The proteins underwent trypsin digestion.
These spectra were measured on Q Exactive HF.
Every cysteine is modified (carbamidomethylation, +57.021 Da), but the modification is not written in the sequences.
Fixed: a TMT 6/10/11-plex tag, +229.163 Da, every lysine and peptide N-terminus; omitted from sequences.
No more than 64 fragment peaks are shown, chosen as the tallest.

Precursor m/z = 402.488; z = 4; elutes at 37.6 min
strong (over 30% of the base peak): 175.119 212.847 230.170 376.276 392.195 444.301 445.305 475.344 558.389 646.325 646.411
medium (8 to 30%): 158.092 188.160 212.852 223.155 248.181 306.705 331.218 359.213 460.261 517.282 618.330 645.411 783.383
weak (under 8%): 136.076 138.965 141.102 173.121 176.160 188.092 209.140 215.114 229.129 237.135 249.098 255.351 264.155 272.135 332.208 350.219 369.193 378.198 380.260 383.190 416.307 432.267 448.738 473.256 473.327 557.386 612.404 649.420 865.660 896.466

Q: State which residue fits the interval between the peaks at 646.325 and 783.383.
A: The observed gap, 137.058, agrees with the residue mass of histidine (H), 137.059.

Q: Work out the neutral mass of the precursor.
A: The neutral mass is 1605.923 Da, from (m/z − 1.00728) × 4.

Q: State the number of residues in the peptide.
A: The peptide is 10 residues long.

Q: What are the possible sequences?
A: ETGEHLVHVK
Chance of being right: 99%

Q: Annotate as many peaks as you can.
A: [(209.140, "VH-CO internal"), (230.170, "intact tag"), (237.135, "VH internal"), (306.705, "y3++"), (331.218, "a1"), (350.219, "HLV internal"), (359.213, "b1"), (376.276, "y1"), (383.190, "b5-H2O++"), (392.195, "b5++"), (432.267, "a2"), (448.738, "b6++"), (460.261, "b2"), (475.344, "y2"), (517.282, "b3"), (612.404, "y3"), (618.330, "a4"), (646.325, "b4"), (783.383, "b5"), (896.466, "b6")]

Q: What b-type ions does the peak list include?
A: b1, b2, b3, b4, b5 and b6.

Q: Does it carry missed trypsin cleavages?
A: Zero.

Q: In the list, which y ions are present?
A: y1, y2 and y3.

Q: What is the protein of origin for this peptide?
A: Filamin-A (Flna, Q8BTM8), residues 2015 to 2024.